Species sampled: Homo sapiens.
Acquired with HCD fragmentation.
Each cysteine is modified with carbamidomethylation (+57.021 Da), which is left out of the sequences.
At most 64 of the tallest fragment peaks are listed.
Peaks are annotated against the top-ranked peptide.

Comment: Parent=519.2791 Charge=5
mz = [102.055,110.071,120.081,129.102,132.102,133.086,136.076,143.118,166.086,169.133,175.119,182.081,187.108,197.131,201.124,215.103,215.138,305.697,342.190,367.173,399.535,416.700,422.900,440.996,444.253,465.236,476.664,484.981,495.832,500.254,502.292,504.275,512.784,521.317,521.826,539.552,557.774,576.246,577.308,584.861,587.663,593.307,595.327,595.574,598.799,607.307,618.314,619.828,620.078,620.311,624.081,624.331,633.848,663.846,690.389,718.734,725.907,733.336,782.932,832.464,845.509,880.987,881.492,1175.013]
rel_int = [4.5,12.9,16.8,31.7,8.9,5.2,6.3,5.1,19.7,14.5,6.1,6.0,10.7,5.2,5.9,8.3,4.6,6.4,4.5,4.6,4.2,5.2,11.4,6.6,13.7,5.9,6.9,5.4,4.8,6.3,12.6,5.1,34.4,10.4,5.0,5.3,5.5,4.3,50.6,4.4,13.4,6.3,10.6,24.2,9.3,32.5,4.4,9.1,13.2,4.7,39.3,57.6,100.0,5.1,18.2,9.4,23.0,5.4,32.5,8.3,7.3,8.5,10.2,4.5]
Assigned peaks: 102.055 imm E; 110.071 imm H; 175.119 y1; 187.108 a2; 215.103 b2; 342.190 y9^3; 416.700 b7^2; 422.900 y11^3; 444.253 y8^2; 465.236 b8^2; 504.275 y9-NH3^2; 512.784 y9^2; 576.246 b5; 577.308 y10^2; 587.663 y16^3; 598.799 b11-NH3^2; 607.307 b11^2; 633.848 y11^2; 663.846 b12^2; 690.389 y12^2; 718.734 y19^3; 725.907 y13^2; 782.932 y14^2; 832.464 y15^2; 880.987 y16^2; 881.492 y16^2 isotope
Ranked matches:
1. VDSHHQKPVNAIIEHVRDGSVVR, confident, 99%
Monoisotopic mass: 2591.3681 Da
From protein: Staphylococcal nuclease domain-containing protein 1 (SND1, Q7KZF4)
Organism: Homo sapiens
Measured neutral mass: 2591.359 Da
Residues the ladder does not order: V1-D2, S3-H4, Q6-K7, V16-V22